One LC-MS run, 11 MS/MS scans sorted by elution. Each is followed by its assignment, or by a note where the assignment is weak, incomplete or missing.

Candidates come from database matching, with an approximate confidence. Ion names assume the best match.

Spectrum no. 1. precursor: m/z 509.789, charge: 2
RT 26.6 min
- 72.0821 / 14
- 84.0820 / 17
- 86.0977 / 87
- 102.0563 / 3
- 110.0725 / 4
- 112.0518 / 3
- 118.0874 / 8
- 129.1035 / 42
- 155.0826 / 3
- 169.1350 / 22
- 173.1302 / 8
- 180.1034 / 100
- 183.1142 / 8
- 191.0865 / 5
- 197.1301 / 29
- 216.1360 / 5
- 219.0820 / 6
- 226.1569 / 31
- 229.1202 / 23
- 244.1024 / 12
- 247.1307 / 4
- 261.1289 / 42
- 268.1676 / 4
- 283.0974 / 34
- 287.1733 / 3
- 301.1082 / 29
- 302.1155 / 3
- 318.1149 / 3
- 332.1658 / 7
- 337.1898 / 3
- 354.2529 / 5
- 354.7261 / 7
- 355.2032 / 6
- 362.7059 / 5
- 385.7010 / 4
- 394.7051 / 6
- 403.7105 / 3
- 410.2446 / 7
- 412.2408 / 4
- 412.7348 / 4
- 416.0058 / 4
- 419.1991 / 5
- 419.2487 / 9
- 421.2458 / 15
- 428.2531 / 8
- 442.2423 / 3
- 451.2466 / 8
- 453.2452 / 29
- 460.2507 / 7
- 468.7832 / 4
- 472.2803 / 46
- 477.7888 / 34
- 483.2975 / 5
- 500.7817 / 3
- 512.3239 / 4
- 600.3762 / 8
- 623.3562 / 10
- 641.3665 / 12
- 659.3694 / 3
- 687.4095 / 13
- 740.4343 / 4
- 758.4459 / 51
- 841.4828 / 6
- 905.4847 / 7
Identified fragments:
118.0874: y(1) +V
247.1307: y(2) +E
472.2803: y(4) +PK
600.3762: y(5) +K
687.4095: y(6) +S
758.4459: y(7) +A
905.4847: y(8) +M(+15.99)
453.2452: y(8) 2+
261.1289: b(2) +LM(+15.99)
332.1658: b(3) +A
419.1991: b(4) +S
451.2466: b(8) 2+
229.1202: y(2)-H2O
740.4343: y(7)-H2O
841.4828: y(8)-CH4SO
421.2458: y(8)-CH4SO 2+
197.1301: b(2)-CH4SO
268.1676: b(3)-CH4SO
355.2032: b(4)-CH4SO
483.2975: b(5)-CH4SO
442.2423: b(8)-H2O 2+
477.7888: p-CH4SO 2+
500.7817: p-H2O 2+
287.1733: internal-ASK
354.2529: internal-KPK
72.0821: imm. V
84.0820: imm. K-NH3
86.0977: imm. L/I
102.0563: imm. E
Peptide: LM(+15.99)ASKPKEV
Certainty: confident
Modifications: oxidation on M2; Monoisotopic mass: 1017.5529 Da; Cleavages seen: 7 of 8

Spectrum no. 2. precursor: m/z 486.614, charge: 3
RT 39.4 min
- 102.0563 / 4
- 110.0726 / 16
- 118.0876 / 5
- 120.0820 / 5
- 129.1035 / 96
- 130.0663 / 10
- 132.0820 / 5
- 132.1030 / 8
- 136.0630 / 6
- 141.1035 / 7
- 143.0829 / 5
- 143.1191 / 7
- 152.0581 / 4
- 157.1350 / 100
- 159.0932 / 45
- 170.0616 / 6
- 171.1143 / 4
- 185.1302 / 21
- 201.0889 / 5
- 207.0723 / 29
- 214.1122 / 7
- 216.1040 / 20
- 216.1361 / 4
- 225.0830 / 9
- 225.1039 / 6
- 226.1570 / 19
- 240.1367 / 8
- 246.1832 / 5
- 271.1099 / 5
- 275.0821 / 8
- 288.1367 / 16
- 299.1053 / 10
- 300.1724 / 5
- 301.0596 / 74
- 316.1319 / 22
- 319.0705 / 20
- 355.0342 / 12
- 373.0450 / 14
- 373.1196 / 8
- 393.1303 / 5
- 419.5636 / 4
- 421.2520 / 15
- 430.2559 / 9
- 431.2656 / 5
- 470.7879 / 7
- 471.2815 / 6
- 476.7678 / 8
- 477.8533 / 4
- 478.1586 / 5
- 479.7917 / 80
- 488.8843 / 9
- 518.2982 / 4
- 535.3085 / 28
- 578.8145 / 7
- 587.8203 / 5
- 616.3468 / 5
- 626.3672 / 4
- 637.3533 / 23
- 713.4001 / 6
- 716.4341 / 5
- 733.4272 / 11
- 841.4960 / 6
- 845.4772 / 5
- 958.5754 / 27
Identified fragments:
118.0876: y(1) +V
246.1832: y(2) +K
518.2982: y(5) +NAS
733.4272: y(7) +SK
431.2656: y(8) 2+ +K
958.5754: y(9) +P
479.7917: y(9) 2+
637.3533: y(11) 2+ +WE
185.1302: b(2) +AL
470.7879: y(9)-H2O 2+
471.2815: y(9)-NH3 2+
535.3085: y(10)-H2O 2+
157.1350: a(2)
626.3672: internal-PKSKNA
102.0563: imm. E
159.0932: imm. W
Peptide: ALWEPKSKNASKV
Certainty: confident
Modifications: none; Monoisotopic mass: 1456.8038 Da; Cleavages seen: 7 of 12

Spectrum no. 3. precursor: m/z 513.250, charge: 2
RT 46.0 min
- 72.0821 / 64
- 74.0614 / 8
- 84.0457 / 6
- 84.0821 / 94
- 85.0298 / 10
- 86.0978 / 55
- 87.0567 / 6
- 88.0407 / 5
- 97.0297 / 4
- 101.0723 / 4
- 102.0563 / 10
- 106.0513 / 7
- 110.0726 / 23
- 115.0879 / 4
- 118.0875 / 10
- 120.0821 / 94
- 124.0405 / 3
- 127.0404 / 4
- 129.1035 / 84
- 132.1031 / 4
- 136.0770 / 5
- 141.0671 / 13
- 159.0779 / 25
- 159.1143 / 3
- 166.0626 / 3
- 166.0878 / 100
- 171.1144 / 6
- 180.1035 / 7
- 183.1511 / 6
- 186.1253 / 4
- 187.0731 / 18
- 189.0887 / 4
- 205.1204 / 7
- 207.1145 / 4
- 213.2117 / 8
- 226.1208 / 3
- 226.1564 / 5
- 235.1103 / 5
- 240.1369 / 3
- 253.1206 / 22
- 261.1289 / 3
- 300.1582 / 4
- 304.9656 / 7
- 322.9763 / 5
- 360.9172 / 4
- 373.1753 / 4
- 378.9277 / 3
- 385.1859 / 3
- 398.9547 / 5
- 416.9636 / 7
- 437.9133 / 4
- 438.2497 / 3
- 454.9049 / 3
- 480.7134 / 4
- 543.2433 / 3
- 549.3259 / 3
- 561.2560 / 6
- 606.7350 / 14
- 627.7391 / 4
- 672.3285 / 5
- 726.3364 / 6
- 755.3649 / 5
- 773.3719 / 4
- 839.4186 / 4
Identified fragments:
166.0878: y(1) +F
253.1206: y(2) +S
726.3364: y(6)
839.4186: y(7) +I
187.0731: b(2) +GE
300.1582: b(3) +I
672.3285: b(6) +KED
773.3719: b(7) +T
235.1103: y(2)-H2O
755.3649: b(7)-H2O
159.0779: a(2)
189.0887: internal-TS
373.1753: internal-KED
74.0614: imm. T
84.0457: imm. E-H2O
84.0821: imm. K-NH3
86.0978: imm. L/I
88.0407: imm. D
102.0563: imm. E
120.0821: imm. F
Peptide: GEIKEDTSF
Certainty: confident
Modifications: none; Monoisotopic mass: 1024.4713 Da; Cleavages seen: 5 of 8

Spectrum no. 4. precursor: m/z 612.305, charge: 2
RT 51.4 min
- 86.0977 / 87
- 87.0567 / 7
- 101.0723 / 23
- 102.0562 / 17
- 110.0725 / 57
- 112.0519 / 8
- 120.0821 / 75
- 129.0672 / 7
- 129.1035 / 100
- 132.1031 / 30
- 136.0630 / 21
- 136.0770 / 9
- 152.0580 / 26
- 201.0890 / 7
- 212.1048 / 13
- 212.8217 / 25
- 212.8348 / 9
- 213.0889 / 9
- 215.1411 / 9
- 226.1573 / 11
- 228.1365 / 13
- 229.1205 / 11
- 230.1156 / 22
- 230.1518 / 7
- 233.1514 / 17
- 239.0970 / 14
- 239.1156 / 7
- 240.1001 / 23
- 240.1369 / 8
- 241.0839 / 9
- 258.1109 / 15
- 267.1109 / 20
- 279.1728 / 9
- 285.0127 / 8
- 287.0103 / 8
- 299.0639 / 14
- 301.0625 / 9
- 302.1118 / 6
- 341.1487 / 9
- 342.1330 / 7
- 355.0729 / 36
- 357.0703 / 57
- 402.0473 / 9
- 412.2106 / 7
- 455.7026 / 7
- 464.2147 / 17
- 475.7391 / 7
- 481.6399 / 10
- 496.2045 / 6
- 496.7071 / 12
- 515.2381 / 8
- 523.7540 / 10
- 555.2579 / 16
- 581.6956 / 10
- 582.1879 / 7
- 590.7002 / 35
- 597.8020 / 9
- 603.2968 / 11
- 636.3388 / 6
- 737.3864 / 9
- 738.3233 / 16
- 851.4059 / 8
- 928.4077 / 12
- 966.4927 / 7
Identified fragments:
132.1031: y(1) +L
279.1728: y(2) +F
636.3388: y(5) +KND
737.3864: y(6) +T
966.4927: y(8) +TQ
258.1109: b(2) +QE
240.1001: b(2)-H2O
241.0839: b(2)-NH3
341.1487: b(3)-H2O
342.1330: b(3)-NH3
928.4077: b(8)-NH3
464.2147: b(8)-H2O 2+
101.0723: a(1)
230.1156: a(2)
603.2968: p-H2O 2+
86.0977: imm. L/I
87.0567: imm. N
102.0562: imm. E
120.0821: imm. F
Peptide: QETQTKNDFL
Certainty: confident
Modifications: none; Monoisotopic mass: 1222.5830 Da; Cleavages seen: 5 of 9

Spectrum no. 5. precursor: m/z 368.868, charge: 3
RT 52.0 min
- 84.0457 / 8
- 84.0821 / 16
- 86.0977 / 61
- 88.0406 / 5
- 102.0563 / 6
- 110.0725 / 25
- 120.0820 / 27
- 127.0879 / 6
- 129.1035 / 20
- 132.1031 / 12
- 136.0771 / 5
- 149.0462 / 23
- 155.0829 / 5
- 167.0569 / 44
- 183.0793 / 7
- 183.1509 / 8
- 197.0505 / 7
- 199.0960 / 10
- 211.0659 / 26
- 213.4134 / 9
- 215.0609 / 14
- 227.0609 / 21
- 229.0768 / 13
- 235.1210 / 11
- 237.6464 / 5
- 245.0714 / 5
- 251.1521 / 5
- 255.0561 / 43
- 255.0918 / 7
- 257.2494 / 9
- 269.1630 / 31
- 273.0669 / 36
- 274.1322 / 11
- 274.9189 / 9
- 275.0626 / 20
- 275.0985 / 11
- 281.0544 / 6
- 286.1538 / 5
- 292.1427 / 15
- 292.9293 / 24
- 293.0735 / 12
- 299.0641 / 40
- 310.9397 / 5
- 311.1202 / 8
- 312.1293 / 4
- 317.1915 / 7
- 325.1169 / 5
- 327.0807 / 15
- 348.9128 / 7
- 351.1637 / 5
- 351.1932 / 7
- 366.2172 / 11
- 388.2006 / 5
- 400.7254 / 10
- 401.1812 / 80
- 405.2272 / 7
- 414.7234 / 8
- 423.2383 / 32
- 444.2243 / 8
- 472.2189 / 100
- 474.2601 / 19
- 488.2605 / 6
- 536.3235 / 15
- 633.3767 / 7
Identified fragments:
132.1031: y(1) +L
269.1630: y(2) +H
366.2172: y(3) +P
423.2383: y(4) +G
536.3235: y(5) +I
633.3767: y(6) +P
317.1915: y(6) 2+
286.1538: b(2) +RE
401.1812: b(3) +D
472.2189: b(4) +A
251.1521: y(2)-H2O
405.2272: y(4)-H2O
444.2243: a(4)
292.1427: internal-GPH
84.0457: imm. E-H2O
86.0977: imm. L/I
88.0406: imm. D
102.0563: imm. E
110.0725: imm. H
Peptide: REDAPIGPHL
Certainty: confident
Modifications: none; Monoisotopic mass: 1103.5724 Da; Cleavages seen: 8 of 9

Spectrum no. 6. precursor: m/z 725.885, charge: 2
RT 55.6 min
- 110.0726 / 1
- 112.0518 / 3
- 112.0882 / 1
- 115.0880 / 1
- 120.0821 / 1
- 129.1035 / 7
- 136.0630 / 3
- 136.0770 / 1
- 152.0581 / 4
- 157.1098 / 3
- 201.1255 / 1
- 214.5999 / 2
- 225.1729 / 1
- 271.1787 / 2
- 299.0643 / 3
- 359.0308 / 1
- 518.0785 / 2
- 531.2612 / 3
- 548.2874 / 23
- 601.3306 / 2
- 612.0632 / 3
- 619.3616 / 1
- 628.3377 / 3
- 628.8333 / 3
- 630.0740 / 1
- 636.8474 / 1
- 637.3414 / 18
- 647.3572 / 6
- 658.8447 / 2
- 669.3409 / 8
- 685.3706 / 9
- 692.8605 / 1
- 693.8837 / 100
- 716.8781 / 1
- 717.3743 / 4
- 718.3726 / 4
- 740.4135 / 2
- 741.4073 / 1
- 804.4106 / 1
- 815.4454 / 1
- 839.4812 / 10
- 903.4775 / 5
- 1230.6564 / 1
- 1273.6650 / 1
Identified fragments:
804.4106: y(7)
903.4775: y(8) +V
548.2874: b(4)
647.3572: b(5) +V
815.4454: b(7) +PA
271.1787: y(2)-NH3
740.4135: y(7)-CH4SO
839.4812: y(8)-CH4SO
1230.6564: y(11)-CH4SO
531.2612: b(4)-NH3
619.3616: a(5)
693.8837: p-CH4SO 2+
716.8781: p-H2O 2+
717.3743: p-NH3 2+
112.0882: imm. R-NH3
136.0770: imm. Y
741.4073: y(7)-CH4SO M+1
Peptide: RLYDVPANSM(+15.99)RL
Certainty: fairly confident
Modifications: oxidation on M10; Monoisotopic mass: 1449.7398 Da; Cleavages seen: 3 of 11

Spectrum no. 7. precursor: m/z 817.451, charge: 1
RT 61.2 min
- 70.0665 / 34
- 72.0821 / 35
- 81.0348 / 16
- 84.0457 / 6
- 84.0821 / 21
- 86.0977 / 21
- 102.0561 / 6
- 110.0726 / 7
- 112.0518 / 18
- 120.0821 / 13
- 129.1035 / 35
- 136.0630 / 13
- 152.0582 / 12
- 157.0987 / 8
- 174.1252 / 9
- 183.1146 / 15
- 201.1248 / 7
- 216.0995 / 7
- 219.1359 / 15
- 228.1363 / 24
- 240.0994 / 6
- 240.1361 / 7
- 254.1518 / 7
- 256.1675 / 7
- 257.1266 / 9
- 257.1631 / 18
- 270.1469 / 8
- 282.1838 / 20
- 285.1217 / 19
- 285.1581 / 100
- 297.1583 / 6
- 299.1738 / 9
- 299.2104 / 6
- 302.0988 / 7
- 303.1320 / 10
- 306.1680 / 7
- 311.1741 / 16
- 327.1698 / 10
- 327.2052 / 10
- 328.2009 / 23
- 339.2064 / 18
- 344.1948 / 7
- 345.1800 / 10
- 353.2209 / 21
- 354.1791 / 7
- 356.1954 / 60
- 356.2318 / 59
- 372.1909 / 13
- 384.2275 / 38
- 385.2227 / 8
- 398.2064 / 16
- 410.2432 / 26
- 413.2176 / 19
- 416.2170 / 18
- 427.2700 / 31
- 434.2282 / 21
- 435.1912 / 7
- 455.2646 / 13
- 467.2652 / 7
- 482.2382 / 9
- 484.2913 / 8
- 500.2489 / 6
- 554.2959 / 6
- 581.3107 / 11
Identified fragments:
219.1359: y(2) +SL
306.1680: y(3) +S
434.2282: y(5) +AG
228.1363: b(3) +GAV
285.1581: b(4) +G
384.2275: b(5) +V
455.2646: b(6) +A
201.1248: y(2)-H2O
345.1800: y(4)-H2O
416.2170: y(5)-H2O
581.3107: b(8)-H2O
257.1631: a(4)
356.2318: a(5)
427.2700: a(6)
216.0995: internal-AGS
256.1675: internal-VGV
303.1320: internal-AGSS
327.2052: internal-AVGV
72.0821: imm. V
86.0977: imm. L/I
Peptide: GAVGVAGSSL
Certainty: tentative
Competing matches: VANVAGSSL (tentative)
More than one peptide fits the precursor and some of the fragments.

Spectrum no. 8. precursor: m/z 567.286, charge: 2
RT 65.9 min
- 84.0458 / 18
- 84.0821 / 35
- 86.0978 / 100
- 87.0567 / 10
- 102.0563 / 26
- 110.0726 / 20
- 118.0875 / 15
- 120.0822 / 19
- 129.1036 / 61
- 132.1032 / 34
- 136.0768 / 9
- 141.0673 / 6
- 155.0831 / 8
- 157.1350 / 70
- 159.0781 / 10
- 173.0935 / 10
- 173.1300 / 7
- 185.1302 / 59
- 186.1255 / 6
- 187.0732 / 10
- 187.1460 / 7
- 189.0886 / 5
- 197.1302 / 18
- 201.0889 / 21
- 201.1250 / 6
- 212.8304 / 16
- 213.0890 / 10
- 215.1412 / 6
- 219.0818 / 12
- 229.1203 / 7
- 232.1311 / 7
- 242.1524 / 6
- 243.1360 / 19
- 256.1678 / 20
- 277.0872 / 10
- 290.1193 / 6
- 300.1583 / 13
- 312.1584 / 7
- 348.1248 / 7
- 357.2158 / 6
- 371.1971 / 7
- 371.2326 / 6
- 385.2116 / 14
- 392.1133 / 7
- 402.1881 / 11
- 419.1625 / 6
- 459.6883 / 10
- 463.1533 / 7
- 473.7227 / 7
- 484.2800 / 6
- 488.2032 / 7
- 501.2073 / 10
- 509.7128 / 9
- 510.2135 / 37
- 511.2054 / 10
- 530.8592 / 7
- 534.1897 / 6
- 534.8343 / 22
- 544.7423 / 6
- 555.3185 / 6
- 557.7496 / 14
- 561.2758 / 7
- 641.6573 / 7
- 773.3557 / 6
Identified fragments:
118.0875: y(1) +V
232.1311: y(2) +N
185.1302: b(2) +AL
256.1678: b(3) +A
385.2116: b(4) +E
484.2800: b(5) +V
555.3185: b(6) +A
157.1350: a(2)
357.2158: a(4)
242.1524: internal-VAA
290.1193: internal-AAM(+15.99)
300.1583: internal-AEV
348.1248: internal-AM(+15.99)E
371.1971: internal-AEVA
419.1625: internal-AAM(+15.99)E
84.0458: imm. E-H2O
86.0978: imm. L/I
87.0567: imm. N
102.0563: imm. E
Peptide: ALAEVAAM(+15.99)ENV
Certainty: confident
Modifications: oxidation on M8; Monoisotopic mass: 1132.5434 Da; Cleavages seen: 7 of 10

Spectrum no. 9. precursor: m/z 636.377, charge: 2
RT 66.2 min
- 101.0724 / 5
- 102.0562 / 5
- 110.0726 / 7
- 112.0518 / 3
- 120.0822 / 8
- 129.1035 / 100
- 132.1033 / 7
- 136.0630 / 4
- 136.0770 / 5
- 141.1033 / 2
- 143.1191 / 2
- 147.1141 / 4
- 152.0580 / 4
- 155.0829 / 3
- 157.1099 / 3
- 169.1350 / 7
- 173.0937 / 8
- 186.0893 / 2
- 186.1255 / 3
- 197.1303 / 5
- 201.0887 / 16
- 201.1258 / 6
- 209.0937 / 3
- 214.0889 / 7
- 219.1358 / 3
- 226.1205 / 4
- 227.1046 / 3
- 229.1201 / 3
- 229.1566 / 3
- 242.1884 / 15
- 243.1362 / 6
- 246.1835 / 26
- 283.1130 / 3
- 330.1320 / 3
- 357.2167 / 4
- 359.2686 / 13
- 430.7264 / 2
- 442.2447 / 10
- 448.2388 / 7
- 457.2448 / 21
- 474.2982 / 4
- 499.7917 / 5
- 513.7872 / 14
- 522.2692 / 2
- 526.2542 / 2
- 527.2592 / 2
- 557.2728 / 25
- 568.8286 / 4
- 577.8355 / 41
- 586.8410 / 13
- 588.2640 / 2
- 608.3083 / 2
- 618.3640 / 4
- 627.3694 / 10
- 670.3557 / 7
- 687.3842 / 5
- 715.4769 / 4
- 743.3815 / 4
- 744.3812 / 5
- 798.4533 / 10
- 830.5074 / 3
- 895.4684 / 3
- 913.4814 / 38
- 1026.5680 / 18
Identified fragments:
246.1835: y(2) +KV
359.2686: y(3) +L
474.2982: y(4) +D
715.4769: y(6) +IK
830.5074: y(7) +D
442.2447: b(4)
557.2728: b(5) +D
670.3557: b(6) +I
798.4533: b(7) +K
913.4814: b(8) +D
457.2448: b(8) 2+
1026.5680: b(9) +L
513.7872: b(9) 2+
577.8355: b(10) 2+ +K
229.1566: y(2)-NH3
895.4684: b(8)-H2O
448.2388: b(8)-H2O 2+
568.8286: b(10)-H2O 2+
627.3694: p-H2O 2+
201.1258: internal-LD-CO
229.1201: internal-LD
242.1884: internal-IK
357.2167: internal-DIK
Peptide: RGLDDIKDLKV
Certainty: confident
Modifications: none; Monoisotopic mass: 1270.7245 Da; Cleavages seen: 7 of 10

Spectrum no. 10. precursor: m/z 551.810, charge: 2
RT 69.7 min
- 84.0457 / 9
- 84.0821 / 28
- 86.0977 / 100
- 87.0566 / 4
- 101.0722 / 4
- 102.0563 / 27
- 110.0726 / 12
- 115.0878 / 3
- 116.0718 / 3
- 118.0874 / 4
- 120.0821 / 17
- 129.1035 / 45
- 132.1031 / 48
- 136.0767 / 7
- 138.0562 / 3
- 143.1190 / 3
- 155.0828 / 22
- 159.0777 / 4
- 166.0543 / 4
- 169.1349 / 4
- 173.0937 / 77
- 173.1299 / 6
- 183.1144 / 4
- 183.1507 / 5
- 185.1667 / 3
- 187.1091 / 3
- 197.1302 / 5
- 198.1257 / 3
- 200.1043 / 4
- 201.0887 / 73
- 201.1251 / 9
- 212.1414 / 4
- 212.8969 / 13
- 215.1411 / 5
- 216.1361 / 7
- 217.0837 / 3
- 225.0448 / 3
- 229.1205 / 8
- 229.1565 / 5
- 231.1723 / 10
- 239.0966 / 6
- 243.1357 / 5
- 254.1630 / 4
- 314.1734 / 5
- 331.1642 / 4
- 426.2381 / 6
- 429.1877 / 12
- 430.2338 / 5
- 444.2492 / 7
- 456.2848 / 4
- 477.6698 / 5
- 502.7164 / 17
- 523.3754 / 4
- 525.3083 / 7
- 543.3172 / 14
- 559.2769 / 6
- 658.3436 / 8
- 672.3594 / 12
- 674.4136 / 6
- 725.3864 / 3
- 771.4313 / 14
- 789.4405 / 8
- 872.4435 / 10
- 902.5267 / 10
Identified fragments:
132.1031: y(1) +L
231.1723: y(2) +V
674.4136: y(6)
789.4405: y(7) +D
902.5267: y(8) +L
201.0887: b(2) +AE
314.1734: b(3) +L
872.4435: b(8)
771.4313: y(7)-H2O
725.3864: b(7)-H2O
173.0937: a(2)
198.1257: internal-SK-H2O
201.1251: internal-LD-CO
215.1411: internal-EL-CO
216.1361: internal-SK
229.1205: internal-LD
243.1357: internal-EL
331.1642: internal-DSK
430.2338: internal-DSKV
444.2492: internal-LDSK
456.2848: internal-KVEV
84.0457: imm. E-H2O
84.0821: imm. K-NH3
86.0977: imm. L/I
102.0563: imm. E
Peptide: AELDSKVEVL
Certainty: confident
Modifications: none; Monoisotopic mass: 1101.5918 Da; Cleavages seen: 5 of 9

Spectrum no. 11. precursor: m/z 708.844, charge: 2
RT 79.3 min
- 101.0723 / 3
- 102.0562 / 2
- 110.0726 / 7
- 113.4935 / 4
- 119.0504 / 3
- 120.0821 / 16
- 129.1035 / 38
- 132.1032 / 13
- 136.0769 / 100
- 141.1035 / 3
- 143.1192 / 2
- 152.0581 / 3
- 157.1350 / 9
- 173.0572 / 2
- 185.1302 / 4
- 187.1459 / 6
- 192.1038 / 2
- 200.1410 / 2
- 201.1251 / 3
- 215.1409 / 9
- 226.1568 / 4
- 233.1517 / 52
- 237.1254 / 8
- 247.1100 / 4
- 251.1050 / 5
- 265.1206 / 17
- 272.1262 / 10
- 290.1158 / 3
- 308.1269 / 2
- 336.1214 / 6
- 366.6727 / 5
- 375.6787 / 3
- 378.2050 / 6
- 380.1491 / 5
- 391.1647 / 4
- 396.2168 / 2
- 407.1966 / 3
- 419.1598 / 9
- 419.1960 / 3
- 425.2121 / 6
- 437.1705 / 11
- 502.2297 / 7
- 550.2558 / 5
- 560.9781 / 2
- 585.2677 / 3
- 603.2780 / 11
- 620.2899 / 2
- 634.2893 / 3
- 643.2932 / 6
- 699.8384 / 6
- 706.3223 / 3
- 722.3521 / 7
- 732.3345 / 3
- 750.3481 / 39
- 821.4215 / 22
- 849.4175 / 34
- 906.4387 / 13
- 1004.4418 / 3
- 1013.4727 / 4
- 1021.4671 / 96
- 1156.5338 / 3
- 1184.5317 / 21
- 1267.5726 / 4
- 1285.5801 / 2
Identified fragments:
132.1032: y(1) +L
233.1517: y(2) +T
396.2168: y(3) +Y
502.2297: b(4)
603.2780: b(5) +T
750.3481: b(6) +F
375.6787: b(6) 2+
849.4175: b(7) +V
425.2121: b(7) 2+
906.4387: b(8) +G
1021.4671: b(9) +D
1184.5317: b(10) +Y
1285.5801: b(11) +T
643.2932: b(11) 2+
215.1409: y(2)-H2O
378.2050: y(3)-H2O
550.2558: y(5)-H2O
585.2677: b(5)-H2O
732.3345: b(6)-H2O
366.6727: b(6)-H2O 2+
1004.4418: b(9)-NH3
1267.5726: b(11)-H2O
634.2893: b(11)-H2O 2+
722.3521: a(6)
821.4215: a(7)
1156.5338: a(10)
699.8384: p-H2O 2+
173.0572: internal-GD
237.1254: internal-YT-CO
247.1100: internal-YT-H2O
265.1206: internal-YT
272.1262: internal-VGD
336.1214: internal-GDY
380.1491: internal-DYT
419.1960: internal-FVGD
437.1705: internal-GDYT
102.0562: imm. E
120.0821: imm. F
136.0769: imm. Y
Peptide: RESETFVGDYTL
Certainty: confident
Modifications: none; Monoisotopic mass: 1415.6569 Da; Cleavages seen: 8 of 11

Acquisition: The sample analysed here came from Homo sapiens. Conditions of this sample: strain: HAP1; material: cultured cells; extract: HLA class I immunopeptides (W6/32 immunoprecipitation). Note that the peptides were measured with no protease digestion. Instrument = Q Exactive HF; fragmentation = HCD.